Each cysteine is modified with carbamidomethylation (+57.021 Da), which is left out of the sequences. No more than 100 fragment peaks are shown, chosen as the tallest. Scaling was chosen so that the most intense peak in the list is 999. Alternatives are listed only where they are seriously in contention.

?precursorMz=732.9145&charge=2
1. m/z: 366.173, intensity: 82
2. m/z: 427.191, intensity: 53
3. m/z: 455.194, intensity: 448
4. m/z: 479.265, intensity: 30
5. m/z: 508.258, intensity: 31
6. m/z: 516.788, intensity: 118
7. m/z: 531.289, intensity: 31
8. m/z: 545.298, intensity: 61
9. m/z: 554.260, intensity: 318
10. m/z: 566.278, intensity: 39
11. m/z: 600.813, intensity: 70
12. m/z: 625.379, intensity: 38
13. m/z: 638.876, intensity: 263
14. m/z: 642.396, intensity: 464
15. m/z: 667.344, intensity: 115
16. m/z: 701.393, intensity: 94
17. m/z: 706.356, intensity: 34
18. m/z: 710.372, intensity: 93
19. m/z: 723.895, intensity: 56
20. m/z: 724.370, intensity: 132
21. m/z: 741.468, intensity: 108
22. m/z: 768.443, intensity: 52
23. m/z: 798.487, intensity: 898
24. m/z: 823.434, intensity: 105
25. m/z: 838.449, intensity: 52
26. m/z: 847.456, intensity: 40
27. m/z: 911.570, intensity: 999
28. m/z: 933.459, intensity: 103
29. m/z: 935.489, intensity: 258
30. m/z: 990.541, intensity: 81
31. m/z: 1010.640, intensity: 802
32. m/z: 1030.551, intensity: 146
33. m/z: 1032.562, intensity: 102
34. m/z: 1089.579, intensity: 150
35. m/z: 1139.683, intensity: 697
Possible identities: {"STHEVLGVPTVVAR": 0.99}
Chemical formula: C64H109N19O20 | Theoretical neutral mass: 1463.8096 Da | Mass error: +3.3 ppm | Explained intensity: 76% | Bond coverage: 7 of 13 | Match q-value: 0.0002
What each peak is:
911.570,y9+
798.487,y8+
1010.640,y10+
1139.683,y11+
642.396,y6+
455.194,b4+
554.260,b5+
638.876,y12++
724.370,b7+
667.344,b6+
741.468,y7+
823.434,b8+
706.356,b7-H2O+
479.265,int HEVL

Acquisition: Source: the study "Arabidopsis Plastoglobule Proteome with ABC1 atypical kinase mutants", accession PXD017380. The sample material stems from Arabidopsis thaliana. Sample details: strain: Col-0; time: 2.5 weeks growth; medium: soil, 16 hour photoperiod. For digestion, trypsin was used. Spectra were acquired on Q Exactive.